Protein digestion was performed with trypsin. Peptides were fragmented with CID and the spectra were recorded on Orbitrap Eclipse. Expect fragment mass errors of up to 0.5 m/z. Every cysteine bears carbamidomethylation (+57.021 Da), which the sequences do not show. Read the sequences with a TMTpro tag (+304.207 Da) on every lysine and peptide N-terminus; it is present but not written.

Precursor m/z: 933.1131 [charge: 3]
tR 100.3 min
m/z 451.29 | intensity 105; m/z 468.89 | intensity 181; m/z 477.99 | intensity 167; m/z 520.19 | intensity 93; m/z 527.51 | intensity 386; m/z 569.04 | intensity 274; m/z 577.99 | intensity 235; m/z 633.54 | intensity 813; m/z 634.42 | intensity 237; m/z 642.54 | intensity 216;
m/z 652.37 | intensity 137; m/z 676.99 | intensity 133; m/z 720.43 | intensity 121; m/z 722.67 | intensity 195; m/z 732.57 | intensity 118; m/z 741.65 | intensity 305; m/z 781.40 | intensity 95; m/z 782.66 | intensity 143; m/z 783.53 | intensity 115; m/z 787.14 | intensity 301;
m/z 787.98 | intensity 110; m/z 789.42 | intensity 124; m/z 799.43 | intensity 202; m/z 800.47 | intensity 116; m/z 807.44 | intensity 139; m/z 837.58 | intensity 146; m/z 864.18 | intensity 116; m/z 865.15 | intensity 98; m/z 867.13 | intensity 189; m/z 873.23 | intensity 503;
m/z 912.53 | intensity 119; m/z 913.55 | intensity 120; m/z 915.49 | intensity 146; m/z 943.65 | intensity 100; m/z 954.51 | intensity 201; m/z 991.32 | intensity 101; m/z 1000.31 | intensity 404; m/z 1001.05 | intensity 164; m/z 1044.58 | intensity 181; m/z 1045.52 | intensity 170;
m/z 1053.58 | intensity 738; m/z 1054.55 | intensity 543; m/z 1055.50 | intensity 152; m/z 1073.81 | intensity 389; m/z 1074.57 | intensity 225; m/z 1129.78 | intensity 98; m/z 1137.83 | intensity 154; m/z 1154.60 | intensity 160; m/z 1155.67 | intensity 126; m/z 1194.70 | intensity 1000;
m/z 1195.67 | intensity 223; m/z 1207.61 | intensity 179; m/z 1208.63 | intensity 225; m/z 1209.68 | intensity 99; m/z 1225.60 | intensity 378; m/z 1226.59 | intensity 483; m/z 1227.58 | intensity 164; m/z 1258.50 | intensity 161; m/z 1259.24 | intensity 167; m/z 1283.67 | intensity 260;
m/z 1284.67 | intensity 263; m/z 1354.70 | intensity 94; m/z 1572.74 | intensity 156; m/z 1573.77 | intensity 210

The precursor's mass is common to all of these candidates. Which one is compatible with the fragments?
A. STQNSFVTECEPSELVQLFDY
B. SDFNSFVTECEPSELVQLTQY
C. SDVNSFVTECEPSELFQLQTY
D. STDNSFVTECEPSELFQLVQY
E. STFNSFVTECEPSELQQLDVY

SDVNSFVTECEPSELFQLQTY, choice C. Totals of matched b and y ions: 0 for A, 2 for B, 12 for C, 2 for D and 0 for E.

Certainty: 99%
Peak identities:
| m/z | ion |
|---|---|
| 1053.58 | b7 |
| 1054.55 | b7 isotope |
| 1000.31 | b15++ |
| 1073.81 | b16++ |
| 527.51 | b7++ |
| 1225.60 | y10 |
| 787.14 | b11++ |
| 1284.67 | b9 isotope |
| 1283.67 | b9 |
| 1208.63 | y10-NH3 |
| 799.43 | y6 |
| 954.51 | b6 |
| 722.67 | b10++ |
| 1207.61 | y10-H2O |
| 1154.60 | b8 |
| 1572.74 | b11 |
| 1137.83 | b17++ |
| 807.44 | b5 |
| 652.37 | y5 |
| 1155.67 | b8 isotope |
| 789.42 | b5-H2O |
| 720.43 | b4 |
| 912.53 | y7 |
| 800.47 | y6 isotope |
| 943.65 | b14++ |
| 1209.68 | y10-NH3 isotope |
| 781.40 | y6-H2O |
| 1354.70 | y11 |